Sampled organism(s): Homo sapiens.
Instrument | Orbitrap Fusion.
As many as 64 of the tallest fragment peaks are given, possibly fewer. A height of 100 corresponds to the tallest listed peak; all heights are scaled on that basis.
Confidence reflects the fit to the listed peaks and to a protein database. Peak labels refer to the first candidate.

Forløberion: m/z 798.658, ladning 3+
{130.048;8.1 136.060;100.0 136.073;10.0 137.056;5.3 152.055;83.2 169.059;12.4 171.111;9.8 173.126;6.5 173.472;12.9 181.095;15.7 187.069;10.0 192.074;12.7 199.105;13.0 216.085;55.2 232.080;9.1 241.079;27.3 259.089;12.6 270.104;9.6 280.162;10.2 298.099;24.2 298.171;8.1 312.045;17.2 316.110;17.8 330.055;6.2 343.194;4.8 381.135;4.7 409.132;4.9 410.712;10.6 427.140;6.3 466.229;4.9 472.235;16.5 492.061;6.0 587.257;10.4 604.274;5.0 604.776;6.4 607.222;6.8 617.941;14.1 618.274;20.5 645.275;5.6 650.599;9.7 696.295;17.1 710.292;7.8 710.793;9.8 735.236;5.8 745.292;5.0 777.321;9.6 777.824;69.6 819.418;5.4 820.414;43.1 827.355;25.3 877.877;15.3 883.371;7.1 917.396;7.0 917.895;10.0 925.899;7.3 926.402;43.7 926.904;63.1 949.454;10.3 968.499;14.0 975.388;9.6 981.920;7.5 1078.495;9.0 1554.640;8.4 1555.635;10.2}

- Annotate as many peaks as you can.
  777.824 (y13-98^2) | 926.904 (y16-98^2+i) | 926.402 (y16-98^2) | 820.414 (y7) | 241.079 (internal EE-18) | 827.355 (y14-98^2) | 298.099 (b3-18) | 316.110 (b3) | 696.295 (y12-98^2) | 472.235 (y4) | 181.095 (internal PT-18) | 877.877 (y15-98^2) | 199.105 (internal PT) | 259.089 (internal EE) | 169.059 (b2-18) | 410.712 (y7^2) | 587.257 (y5) | 949.454 (y8) | 1555.635 (y13-98+i) | 280.162 (internal PTV-18) | 187.069 (b2) | 136.073 (imm. Y) | 171.111 (internal PT-28) | 975.388 (y16^2) | 1078.495 (y9) | 1554.640 (y13-98) | 298.171 (internal PTV) | 604.776 (y10^2+i) | 427.140 (b4-18) | 604.274 (y10^2) | 745.292 (y12^2) | 466.229 (y8-18^2) | 343.194 (y3)

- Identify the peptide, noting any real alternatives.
  EGEEPTVYS[Phospho]DEEEPK[Label:13C(6)15N(2)]DESAR[Label:13C(6)15N(4)] [0.99]